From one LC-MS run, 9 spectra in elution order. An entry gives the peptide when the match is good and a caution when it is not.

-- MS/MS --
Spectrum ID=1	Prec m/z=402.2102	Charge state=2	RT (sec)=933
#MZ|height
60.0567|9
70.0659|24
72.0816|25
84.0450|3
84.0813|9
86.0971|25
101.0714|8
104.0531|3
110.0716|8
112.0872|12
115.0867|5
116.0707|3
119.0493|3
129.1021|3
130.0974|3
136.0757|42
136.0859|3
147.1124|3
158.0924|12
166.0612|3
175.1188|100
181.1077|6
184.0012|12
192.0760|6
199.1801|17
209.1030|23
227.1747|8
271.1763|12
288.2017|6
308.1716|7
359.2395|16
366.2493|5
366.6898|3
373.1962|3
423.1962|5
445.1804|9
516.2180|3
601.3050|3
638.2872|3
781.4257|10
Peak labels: 175.1188 (y1 +R); 288.2017 (y2 +L); 359.2395 (y3 +A); 366.6898 (y6++ +HVD(+21.98)); 209.1030 (b2 +AH); 308.1716 (b3 +V); 445.1804 (b4 +D(+21.98)); 516.2180 (b5 +A); 158.0924 (y1-NH3); 271.1763 (y2-NH3); 181.1077 (a2); 72.0816 (imm(V)); 86.0971 (imm(L/I)); 110.0716 (imm(H)); 112.0872 (imm(R-NH3))
First choice: AHVDALR with a sodium ion in place of a proton (+21.982 Da); the site is not settled
Confidence: 0.90
Could also be: -

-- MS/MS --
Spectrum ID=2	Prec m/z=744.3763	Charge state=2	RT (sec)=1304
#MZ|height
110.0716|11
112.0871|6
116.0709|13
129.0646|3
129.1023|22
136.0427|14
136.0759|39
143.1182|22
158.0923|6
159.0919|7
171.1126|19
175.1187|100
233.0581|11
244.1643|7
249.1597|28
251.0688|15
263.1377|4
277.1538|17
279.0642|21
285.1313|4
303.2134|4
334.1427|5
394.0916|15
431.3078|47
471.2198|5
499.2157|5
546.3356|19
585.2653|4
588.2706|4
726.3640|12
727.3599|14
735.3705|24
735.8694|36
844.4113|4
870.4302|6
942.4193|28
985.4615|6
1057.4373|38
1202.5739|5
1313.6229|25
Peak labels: 175.1187 (y1 +R); 303.2134 (y2 +K); 431.3078 (y3 +K); 546.3356 (y4 +D); 277.1538 (b2 +YL); 499.2157 (b4 +AE(+21.98)); 942.4193 (b9); 1057.4373 (b10 +D); 1313.6229 (b12 +KK); 158.0923 (y1-NH3); 249.1597 (a2); 471.2198 (a4); 735.3705 (prec-H2O++); 735.8694 (prec-NH3++); 143.1182 (VA-CO internal); 171.1126 (VA internal); 112.0871 (imm(R-NH3)); 136.0759 (imm(Y))
First choice: YLAEVATGDDKKR, carrying a sodium ion in place of a proton (+21.982 Da) at an undetermined site
Confidence: 0.90
Could also be: -

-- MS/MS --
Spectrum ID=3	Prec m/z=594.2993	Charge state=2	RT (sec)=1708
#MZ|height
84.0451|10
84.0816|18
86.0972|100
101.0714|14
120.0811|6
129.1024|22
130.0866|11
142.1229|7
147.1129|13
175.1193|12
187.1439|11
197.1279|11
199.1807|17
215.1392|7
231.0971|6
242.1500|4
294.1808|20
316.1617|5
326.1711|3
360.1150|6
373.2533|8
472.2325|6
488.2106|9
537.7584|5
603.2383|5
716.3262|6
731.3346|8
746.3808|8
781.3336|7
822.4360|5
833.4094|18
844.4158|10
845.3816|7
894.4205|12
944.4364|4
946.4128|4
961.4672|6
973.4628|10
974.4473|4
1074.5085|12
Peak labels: 147.1129 (y1 +K); 294.1808 (y2 +F); 488.2106 (y4 +GD(+21.98)); 603.2383 (y5 +D); 731.3346 (y6 +K); 844.4158 (y7 +I); 973.4628 (y8 +E); 1074.5085 (y9 +T); 537.7584 (y9++); 215.1392 (b2 +IT); 894.4205 (b8); 129.1024 (y1-H2O); 130.0866 (y1-NH3); 197.1279 (b2-H2O); 326.1711 (b3-H2O); 187.1439 (a2); 231.0971 (TE internal); 84.0451 (imm(E-H2O)); 84.0816 (imm(K-NH3)); 86.0972 (imm(L/I)); 120.0811 (imm(F))
First choice: ITEIKDGDFK and a sodium ion in place of a proton (+21.982 Da), position not fixed by the fragments
Confidence: 0.90
Could also be: -

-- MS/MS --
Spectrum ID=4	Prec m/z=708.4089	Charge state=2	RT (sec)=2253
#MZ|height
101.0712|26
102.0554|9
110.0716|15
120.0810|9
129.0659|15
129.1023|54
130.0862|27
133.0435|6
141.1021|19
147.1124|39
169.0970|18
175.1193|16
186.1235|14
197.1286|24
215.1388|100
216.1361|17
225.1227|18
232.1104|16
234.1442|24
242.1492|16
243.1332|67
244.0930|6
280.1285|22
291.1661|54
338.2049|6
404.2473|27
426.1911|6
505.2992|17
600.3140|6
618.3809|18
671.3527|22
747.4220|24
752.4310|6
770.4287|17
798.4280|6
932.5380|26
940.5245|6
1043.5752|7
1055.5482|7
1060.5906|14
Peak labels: 147.1124 (y1 +K); 234.1442 (y2 +S); 291.1661 (y3 +G); 404.2473 (y4 +I); 505.2992 (y5 +T); 618.3809 (y6 +L); 747.4220 (y7 +E); 932.5380 (y8 +K(+57.02)); 1060.5906 (y9 +Q); 243.1332 (b2 +EL); 798.4280 (b6); 129.1023 (y1-H2O); 130.0862 (y1-NH3); 216.1361 (y2-H2O); 1043.5752 (y9-NH3); 225.1227 (b2-H2O); 338.2049 (b3-H2O); 102.0554 (a1); 215.1388 (a2); 242.1492 (IQ internal); 101.0712 (imm(Q))
First choice: ELIQK(+57.02)ELTIGSK
Confidence: 0.75
Could also be: -

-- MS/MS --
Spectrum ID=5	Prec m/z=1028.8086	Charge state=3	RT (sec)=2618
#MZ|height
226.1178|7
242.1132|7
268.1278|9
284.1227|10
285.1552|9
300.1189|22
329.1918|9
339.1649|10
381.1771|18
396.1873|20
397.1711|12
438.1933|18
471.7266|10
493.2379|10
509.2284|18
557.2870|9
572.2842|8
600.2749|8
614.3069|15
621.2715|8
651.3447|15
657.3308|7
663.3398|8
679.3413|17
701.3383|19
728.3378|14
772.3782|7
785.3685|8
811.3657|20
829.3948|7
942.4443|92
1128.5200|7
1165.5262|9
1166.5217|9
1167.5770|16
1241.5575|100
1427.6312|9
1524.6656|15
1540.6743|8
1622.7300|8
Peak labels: 329.1918 (y3 +GPR); 557.2870 (y5 +PM); 614.3069 (y6 +G); 701.3383 (y7 +S); 772.3782 (y8 +A); 829.3948 (y9 +G); 942.4443 (y10 +P(+15.99)); 471.7266 (y10++); 1128.5200 (y12 +GE); 1241.5575 (y13 +P(+15.99)); 621.2715 (y13++); 1427.6312 (y15 +GE); 1524.6656 (y16 +P); 811.3657 (y17++ +P); 679.3413 (b8); 651.3447 (a8); 226.1178 (PQ internal); 242.1132 (GAP(+15.99) internal); 268.1278 (GP(+15.99)P internal); 284.1227 (P(+15.99)GP(+15.99) internal); 300.1189 (GEP(+15.99) internal); 339.1649 (P(+15.99)PGA internal); 381.1771 (P(+15.99)GP(+15.99)P internal); 396.1873 (P(+15.99)GPQ internal); 397.1711 (PGEP(+15.99) internal); 493.2379 (PGAP(+15.99)GP internal); 600.2749 (P(+15.99)GPQGF internal)
First choice: GLP(+15.99)GP(+15.99)PGAP(+15.99)GPQGFQGPPGEP(+15.99)GEP(+15.99)GASGPMGPR
Confidence: 0.30
Could also be: -

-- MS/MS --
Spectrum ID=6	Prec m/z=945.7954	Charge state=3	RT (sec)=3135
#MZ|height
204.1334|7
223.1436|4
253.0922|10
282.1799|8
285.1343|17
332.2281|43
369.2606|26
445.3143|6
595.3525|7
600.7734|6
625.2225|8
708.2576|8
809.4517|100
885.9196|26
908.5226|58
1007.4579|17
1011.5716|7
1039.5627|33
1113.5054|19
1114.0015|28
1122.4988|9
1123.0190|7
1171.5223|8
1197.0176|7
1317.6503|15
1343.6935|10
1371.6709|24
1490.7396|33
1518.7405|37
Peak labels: 332.2281 (y2 +K(+57.02)K); 445.3143 (y3 +L); 1317.6503 (y10); 369.2606 (b3 +LVR); 595.3525 (b5 +PE); 809.4517 (b7 +VD); 908.5226 (b8 +V); 1039.5627 (b9 +M); 1371.6709 (b12 +C(+57.02)TA); 1518.7405 (b13 +F); 885.9196 (b15++ +HD); 1007.4579 (b17++ +NE); 1122.4988 (b19++ +ET); 1113.5054 (b19-H2O++); 1114.0015 (b19-NH3++); 1011.5716 (a9); 1490.7396 (a13); 253.0922 (HD internal); 285.1343 (FH internal)
First choice: LVRPEVDVMC(+57.02)TAFHDNEETFLK(+57.02)K
Confidence: 0.40
Could also be: LVRPEVDVMC(+57.02)TAFHDNEETFLKK(+57.02) - 0.30

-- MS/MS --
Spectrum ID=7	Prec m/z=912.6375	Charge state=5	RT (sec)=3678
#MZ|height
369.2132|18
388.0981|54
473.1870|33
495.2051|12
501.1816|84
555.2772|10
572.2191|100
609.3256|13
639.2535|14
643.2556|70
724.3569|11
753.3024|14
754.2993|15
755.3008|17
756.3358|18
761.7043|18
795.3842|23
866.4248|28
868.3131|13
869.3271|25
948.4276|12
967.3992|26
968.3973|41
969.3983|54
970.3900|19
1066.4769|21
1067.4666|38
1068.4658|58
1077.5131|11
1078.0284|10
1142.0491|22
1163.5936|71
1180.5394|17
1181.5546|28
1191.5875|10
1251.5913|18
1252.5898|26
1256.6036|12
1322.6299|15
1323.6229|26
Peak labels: 609.3256 (y5); 724.3569 (y6 +D); 795.3842 (y7 +A); 866.4248 (y8 +A); 1163.5936 (y11 +PSL); 948.4276 (b7); 1077.5131 (b17++); 1142.0491 (b18++ +E); 761.7043 (b18+++); 1191.5875 (b19++ +V)
First choice: LKEC(+57.02)C(+57.02)EKPLLEK(+57.02)SHC(+57.02)IAEVENDEMPADLPSLAADFVESK
Confidence: 0.25
Could also be: LKEC(+57.02)C(+57.02)EKPLLEKSH(+57.02)C(+57.02)IAEVENDEMPADLPSLAADFVESK - 0.05

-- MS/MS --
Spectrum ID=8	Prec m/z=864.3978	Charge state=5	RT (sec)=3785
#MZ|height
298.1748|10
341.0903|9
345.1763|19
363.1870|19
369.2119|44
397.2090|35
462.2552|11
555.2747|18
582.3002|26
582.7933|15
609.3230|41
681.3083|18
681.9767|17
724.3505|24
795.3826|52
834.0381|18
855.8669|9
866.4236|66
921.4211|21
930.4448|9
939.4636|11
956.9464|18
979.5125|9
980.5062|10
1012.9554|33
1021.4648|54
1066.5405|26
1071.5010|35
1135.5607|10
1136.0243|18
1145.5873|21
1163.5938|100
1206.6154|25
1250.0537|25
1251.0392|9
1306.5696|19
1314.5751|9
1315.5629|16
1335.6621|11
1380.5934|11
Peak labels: 363.1870 (y3 +ESK); 462.2552 (y4 +V); 609.3230 (y5 +F); 724.3505 (y6 +D); 795.3826 (y7 +A); 866.4236 (y8 +A); 979.5125 (y9 +L); 1066.5405 (y10 +S); 1163.5938 (y11 +P); 582.3002 (y11++); 921.4211 (b14++); 956.9464 (b15++ +A); 1021.4648 (b16++ +E); 681.3083 (b16+++); 1250.0537 (b20++); 1314.5751 (b21++ +E); 345.1763 (y3-H2O); 1145.5873 (y11-H2O); 855.8669 (b13-H2O++); 1012.9554 (b16-NH3++); 298.1748 (LPS internal); 369.2119 (PSLA internal); 397.2090 (PADL internal); 555.2747 (PSLAAD internal)
First choice: EC(+57.02)C(+57.02)EK(+57.02)PLLEKSHC(+57.02)IAEVENDEMPADLPSLAADFVESK
Confidence: 0.15
Could also be: EC(+57.02)C(+57.02)EKPLLEK(+57.02)SHC(+57.02)IAEVENDEMPADLPSLAADFVESK - 0.15

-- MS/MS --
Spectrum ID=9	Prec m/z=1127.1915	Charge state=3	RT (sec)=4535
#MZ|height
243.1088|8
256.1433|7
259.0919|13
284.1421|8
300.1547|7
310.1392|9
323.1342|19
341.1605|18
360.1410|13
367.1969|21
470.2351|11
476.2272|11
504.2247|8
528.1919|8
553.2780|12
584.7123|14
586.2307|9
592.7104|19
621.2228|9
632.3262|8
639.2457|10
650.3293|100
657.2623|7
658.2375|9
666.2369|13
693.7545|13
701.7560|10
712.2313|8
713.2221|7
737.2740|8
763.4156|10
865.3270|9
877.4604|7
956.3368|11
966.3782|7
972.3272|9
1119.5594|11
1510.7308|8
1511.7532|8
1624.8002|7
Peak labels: 367.1969 (y3 +GYK); 553.2780 (y4 +W); 650.3293 (y5 +P); 763.4156 (y6 +L); 877.4604 (y7 +N); 1119.5594 (y9 +NQ); 1510.7308 (y12 +DYI); 972.3272 (b8); 323.1342 (b3-NH3); 712.2313 (b6-H2O); 713.2221 (b6-NH3); 243.1088 (NQ internal); 256.1433 (PW-CO internal); 259.0919 (EE internal); 284.1421 (PW internal); 300.1547 (AID internal); 341.1605 (PWG internal); 360.1410 (ETE internal); 470.2351 (INQN internal); 504.2247 (PWGY internal)
First choice: QPNC(+57.02)DDP(+15.99)ETEEAALVAIDYINQNLPWGYK
Confidence: 0.35
Could also be: -

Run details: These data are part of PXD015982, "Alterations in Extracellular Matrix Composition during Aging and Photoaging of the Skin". Organism(s): Homo sapiens. Cryo-milled skin was extracted step-wise into a cellular fraction (NaCl/CHAPS), a soluble ECM fraction (chaotrope) and an insoluble ECM fraction (CNBr digest). Each fraction was digested by FASP with trypsin and analysed by nanoLC C18 120-min gradient on an LTQ Orbitrap Velos with top-20 CID. Conditions of this sample: material: skin, inner arm (sun-protected); extract: cellular fraction (NaCl/CHAPS). Digestion: trypsin. Recorded on LTQ Orbitrap Velos.